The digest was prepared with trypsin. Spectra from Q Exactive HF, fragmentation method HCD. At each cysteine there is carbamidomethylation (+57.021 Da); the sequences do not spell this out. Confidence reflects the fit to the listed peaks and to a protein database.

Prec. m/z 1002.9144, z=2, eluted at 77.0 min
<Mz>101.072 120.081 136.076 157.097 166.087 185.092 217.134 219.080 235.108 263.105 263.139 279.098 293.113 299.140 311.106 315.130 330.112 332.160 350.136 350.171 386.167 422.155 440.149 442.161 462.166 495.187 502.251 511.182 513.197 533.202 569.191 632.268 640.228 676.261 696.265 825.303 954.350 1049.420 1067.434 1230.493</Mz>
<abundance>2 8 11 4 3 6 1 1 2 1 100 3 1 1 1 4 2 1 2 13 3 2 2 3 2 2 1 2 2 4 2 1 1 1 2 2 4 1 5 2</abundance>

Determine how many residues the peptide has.
Number of residues: 16.

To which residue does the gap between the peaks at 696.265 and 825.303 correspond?
Subtraction gives 129.038, which matches the residue mass of glutamate (E) (129.043).

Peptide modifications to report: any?
The answer is yes: oxidation on M5.

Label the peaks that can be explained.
{"y1 +F": 166.09, "y2 +P": 263.14, "y3 +S": 350.17, "b3 +ADQ": 315.13, "b4 +A": 386.17, "b5 +M(ox)": 533.20, "b6 +Y": 696.27, "b7 +E": 825.30, "b8 +E": 954.35, "b9 +L": 1067.43, "b10 +Y": 1230.49, "y3-H2O": 332.16, "b6-CH4SO": 632.27, "b9-H2O": 1049.42, "internal SP-CO": 157.10, "internal SP": 185.09, "internal AM(ox)": 219.08, "internal FS": 235.11, "internal DF": 263.11, "internal YD": 279.10, "internal YE": 293.11, "internal M(ox)Y": 311.11, "internal DFS": 350.14, "internal YEE": 422.16, "internal M(ox)YE": 440.15, "internal YYD": 442.16, "internal DQAM(ox)": 462.17, "internal AM(ox)YE": 511.18, "internal YDFS": 513.20, "internal M(ox)YEE": 569.19, "immonium Q": 101.07, "immonium F": 120.08, "immonium Y": 136.08}

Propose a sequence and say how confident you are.
1) ADQAM(ox)YEELYYDFSPF (prob. 99%)

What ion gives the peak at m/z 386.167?
m/z 386.167, ion b4, the first 4 residues (ADQA), charge 1+.

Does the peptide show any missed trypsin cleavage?
It has none.

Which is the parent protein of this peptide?
DELTA-actitoxin-Afr1c (A0A515MEN7), residues 128 to 143.